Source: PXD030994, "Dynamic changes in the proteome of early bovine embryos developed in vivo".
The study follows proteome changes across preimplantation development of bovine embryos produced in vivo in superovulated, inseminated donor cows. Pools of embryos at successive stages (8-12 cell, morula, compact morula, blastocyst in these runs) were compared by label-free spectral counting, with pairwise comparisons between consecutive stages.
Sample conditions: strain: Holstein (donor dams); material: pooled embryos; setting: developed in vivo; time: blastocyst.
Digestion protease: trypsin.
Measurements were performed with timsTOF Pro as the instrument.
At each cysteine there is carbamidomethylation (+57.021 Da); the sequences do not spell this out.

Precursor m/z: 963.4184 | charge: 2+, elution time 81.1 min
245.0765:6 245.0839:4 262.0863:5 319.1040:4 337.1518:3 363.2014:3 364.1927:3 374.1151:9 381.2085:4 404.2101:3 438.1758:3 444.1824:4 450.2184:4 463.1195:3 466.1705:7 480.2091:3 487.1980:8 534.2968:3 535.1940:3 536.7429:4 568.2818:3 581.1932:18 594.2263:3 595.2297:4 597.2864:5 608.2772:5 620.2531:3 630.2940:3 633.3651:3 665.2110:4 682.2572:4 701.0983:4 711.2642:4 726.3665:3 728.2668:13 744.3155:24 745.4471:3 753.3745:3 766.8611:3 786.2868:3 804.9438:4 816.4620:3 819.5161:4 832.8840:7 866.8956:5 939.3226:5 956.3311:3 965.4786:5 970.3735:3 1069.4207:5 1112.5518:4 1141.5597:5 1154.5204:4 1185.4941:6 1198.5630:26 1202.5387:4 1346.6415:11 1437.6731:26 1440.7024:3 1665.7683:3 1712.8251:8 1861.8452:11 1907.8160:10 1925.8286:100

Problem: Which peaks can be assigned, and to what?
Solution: 450.2184 -> y4; 597.2864 -> y5; 744.3155 -> y6; 1141.5597 -> y10; 1198.5630 -> y11; 832.8840 -> y15 2+; 262.0863 -> b2; 319.1040 -> b3; 466.1705 -> b4; 581.1932 -> b5; 728.2668 -> b6; 956.3311 -> b9; 1069.4207 -> b10; 939.3226 -> b9-NH3; 438.1758 -> a4; 1925.8286 -> precursor

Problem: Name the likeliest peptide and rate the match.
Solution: TCGFDFGGNIIM(ox)FSTDK (prob. 99%)